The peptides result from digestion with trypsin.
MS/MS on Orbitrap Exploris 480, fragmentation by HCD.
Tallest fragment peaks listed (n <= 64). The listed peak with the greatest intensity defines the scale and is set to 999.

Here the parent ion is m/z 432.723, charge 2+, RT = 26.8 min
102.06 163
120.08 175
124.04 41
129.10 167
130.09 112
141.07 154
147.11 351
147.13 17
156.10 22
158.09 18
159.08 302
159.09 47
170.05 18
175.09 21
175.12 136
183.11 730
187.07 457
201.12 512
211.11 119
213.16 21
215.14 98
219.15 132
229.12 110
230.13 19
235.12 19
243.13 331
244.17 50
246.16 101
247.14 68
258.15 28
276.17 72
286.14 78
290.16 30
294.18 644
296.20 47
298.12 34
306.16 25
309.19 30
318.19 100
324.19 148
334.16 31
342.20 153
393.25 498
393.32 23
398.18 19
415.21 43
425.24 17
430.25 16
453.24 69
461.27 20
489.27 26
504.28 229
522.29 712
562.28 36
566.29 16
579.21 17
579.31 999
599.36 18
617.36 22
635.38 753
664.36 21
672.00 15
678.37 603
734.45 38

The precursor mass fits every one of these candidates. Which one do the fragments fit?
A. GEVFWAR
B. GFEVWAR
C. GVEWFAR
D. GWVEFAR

A
Matched fragment ions of the b and y series: 7 for A, 2 for B, 5 for C and 2 for D.

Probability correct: 85%
Peak identities: 175.12 = y1, 246.16 = y2, 579.31 = y4, 290.16 = y4++, 678.37 = y5, 187.07 = b2, 286.14 = b3, 158.09 = y1-NH3, 415.21 = y3-NH3, 562.28 = y4-NH3, 159.08 = a2, 102.06 = E immonium, 120.08 = F immonium, 159.09 = W immonium
Probably co-isolated: EVLEVFK [z=2] - 147.11 = y1, 229.12 = b2, 294.18 = y2, 342.20 = b3, 393.25 = y3, 522.29 = y4, 635.38 = y5, 734.45 = y6